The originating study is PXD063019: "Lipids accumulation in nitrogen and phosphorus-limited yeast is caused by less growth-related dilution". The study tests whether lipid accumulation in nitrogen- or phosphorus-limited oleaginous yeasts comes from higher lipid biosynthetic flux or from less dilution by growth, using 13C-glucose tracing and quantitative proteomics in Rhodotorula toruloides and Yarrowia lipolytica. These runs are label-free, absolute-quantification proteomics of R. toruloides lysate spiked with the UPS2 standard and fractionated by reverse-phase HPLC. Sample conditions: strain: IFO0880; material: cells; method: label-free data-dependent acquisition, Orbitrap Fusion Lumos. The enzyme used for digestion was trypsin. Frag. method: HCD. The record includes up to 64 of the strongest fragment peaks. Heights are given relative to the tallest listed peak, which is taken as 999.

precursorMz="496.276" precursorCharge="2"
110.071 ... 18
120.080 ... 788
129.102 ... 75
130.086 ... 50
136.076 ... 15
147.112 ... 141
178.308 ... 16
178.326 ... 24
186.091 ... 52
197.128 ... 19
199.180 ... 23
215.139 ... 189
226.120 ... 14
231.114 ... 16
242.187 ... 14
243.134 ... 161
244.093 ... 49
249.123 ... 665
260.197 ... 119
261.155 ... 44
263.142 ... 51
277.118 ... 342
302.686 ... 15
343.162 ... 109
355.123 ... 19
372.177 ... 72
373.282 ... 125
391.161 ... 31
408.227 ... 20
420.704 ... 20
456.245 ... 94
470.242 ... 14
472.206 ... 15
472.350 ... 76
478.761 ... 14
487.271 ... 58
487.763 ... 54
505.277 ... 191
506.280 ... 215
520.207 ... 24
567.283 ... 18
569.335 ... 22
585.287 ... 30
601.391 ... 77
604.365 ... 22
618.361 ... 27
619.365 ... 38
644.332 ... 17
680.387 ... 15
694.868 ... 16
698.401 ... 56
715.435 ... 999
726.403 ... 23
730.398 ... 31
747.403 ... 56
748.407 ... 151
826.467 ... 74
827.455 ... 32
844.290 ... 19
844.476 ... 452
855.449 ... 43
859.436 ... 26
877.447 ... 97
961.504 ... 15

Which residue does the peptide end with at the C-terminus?
Lysine, symbol K.

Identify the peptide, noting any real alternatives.
  FENEVLLK	0.99

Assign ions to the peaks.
[(120.080, "imm. F"), (129.102, "y1-H2O"), (130.086, "y1-NH3"), (147.112, "y1"), (242.187, "y2-H2O"), (244.093, "internal-EN"), (249.123, "a2"), (260.197, "y2"), (277.118, "b2"), (343.162, "internal-NEV"), (373.282, "y3"), (391.161, "b3"), (456.245, "internal-NEVL"), (472.206, "internal-ENEV"), (472.350, "y4"), (487.271, "precursor-H2O 2+"), (487.763, "precursor-NH3 2+"), (520.207, "b4"), (601.391, "y5"), (715.435, "y6"), (826.467, "y7-H2O"), (827.455, "y7-NH3"), (844.476, "y7")]
Further peaks fit a co-eluting peptide: LEEIPFNK, charge 2, m/z 495.27; its peaks: b2 243.134, y2 261.155, b3 372.177, y3 408.227, y4 505.277, y5 618.361, y6 747.403